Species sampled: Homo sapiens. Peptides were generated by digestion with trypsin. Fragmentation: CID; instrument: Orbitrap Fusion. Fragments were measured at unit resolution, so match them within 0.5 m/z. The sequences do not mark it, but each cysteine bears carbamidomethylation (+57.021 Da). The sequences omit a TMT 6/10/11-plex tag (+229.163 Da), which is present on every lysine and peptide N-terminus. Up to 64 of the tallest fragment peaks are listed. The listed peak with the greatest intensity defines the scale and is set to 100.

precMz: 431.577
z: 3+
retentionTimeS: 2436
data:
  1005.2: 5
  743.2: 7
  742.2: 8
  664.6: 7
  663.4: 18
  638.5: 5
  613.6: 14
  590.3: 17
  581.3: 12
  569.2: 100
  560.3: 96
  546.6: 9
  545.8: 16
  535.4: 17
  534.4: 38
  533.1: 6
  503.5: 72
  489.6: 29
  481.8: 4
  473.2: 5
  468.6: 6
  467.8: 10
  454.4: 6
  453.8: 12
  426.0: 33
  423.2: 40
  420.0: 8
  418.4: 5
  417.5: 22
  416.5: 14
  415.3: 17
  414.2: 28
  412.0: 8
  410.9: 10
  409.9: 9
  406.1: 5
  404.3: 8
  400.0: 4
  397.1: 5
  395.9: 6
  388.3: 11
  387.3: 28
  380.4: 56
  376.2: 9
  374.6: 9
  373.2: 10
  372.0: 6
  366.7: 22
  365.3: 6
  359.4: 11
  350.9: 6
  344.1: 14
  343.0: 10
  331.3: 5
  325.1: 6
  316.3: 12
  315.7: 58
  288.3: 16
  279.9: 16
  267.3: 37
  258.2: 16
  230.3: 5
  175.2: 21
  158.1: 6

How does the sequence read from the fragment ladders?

Precursor m/z 431.577, charge 3+, neutral mass 1291.709 Da.

y series, read from the C-terminus, beginning at water plus a proton (19.018):
y1 175.2: +156.2 = R
y2 288.3: +113.1 = L/I
y3 387.3: +99.0 = V
y4 534.4: +147.1 = F
y5 663.4: +129.0 = E
The whole peptide (MH+) lies 629.3 above the last y ion, matching a gap (residues unknown)

The steps fix (629.3 Da)EFVLR, where a mass stands for residues that they leave open. L is written for L/I.

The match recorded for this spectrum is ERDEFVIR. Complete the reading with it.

[TMT6plex]-ERD accounts for the 629.3 gap (calc. 629.334).
Calculated mass 1291.709 Da; observed 1291.709 Da.

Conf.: firm
Fragment annotation: 560.3 -> b7^2; 503.5 -> b6^2; 315.7 -> b3^2; 380.4 -> b4^2; 534.4 -> y4; 426.0 -> precursor-H2O^3; 387.3 -> y3; 175.2 -> y1; 663.4 -> y5; 535.4 -> y4+i; 258.2 -> b2^2; 288.3 -> y2; 453.8 -> b5^2; 359.4 -> b1; 467.8 -> y7^2; 664.6 -> y5+i; 158.1 -> y1-NH3; 331.3 -> a1